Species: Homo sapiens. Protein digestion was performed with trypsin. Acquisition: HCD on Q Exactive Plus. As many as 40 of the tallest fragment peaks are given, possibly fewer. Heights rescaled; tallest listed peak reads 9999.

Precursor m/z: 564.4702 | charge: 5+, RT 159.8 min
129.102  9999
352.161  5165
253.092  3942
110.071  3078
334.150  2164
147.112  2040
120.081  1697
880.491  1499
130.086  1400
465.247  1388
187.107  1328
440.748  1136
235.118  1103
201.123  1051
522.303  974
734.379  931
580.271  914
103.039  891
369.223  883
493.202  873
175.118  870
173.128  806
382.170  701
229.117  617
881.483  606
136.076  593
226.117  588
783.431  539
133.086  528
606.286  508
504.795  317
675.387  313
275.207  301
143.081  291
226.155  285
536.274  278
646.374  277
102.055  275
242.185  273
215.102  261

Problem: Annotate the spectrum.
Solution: 102.055 (imm(E)); 110.071 (imm(H)); 120.081 (imm(F)); 129.102 (y1-H2O); 130.086 (y1-NH3); 147.112 (y1); 187.107 (internal DV-CO); 201.123 (internal LD-CO); 215.102 (internal DV); 226.155 (internal KP); 229.117 (internal LD); 235.118 (internal PH); 242.185 (internal IK); 253.092 (b2); 275.207 (y2); 334.150 (b3-H2O); 352.161 (b3); 440.748 (y7^2); 465.247 (b4); 493.202 (internal PHEE); 504.795 (y8^2); 580.271 (b5); 606.286 (internal PHEEL); 646.374 (y5); 675.387 (y11^2); 734.379 (internal PHEELK); 783.431 (y6); 880.491 (y7)

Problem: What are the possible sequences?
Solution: HDVLDDS(+79.97)C(+57.02)DGFKDLIKPHEELKK (prob. 0.99)

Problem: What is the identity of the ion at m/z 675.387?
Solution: m/z 675.387 is identified as y11^2, representing the last 11 residues (DLIKPHEELKK), charge 2+.